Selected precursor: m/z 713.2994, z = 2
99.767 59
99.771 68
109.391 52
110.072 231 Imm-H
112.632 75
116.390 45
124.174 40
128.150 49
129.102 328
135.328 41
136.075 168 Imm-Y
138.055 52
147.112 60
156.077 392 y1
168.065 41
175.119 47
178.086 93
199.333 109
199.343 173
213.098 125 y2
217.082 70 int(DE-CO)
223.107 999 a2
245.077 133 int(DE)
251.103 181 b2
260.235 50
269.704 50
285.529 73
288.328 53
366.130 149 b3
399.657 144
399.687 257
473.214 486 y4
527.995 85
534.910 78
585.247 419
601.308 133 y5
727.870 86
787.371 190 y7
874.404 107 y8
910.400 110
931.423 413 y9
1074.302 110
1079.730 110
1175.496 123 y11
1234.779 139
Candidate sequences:
* SYDEGSGEKPYGH (high)
PTMs: none
Calculated monoisotopic mass: 1424.5844 Da
Precursor error: -0.1 ppm
Explained intensity: 56%
Backbone bonds with an ion: 9 of 12
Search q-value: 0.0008
From protein: Large ribosomal subunit protein eL27 (G4VF81)
Organism: Schistosoma mansoni
Measured neutral mass: 1424.584 Da
Peptide ends: one end was not made by the enzyme
Order not fixed by the main ion series: S1-Y2, G7-E8, P10-Y11

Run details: The sample was obtained from Schistosoma mansoni. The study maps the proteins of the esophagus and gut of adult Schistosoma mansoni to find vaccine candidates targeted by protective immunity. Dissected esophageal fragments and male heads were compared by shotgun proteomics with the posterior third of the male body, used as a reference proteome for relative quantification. Sample conditions: material: esophageal fragment; time: adult, 45 days after mouse infection. Digestion protease: trypsin.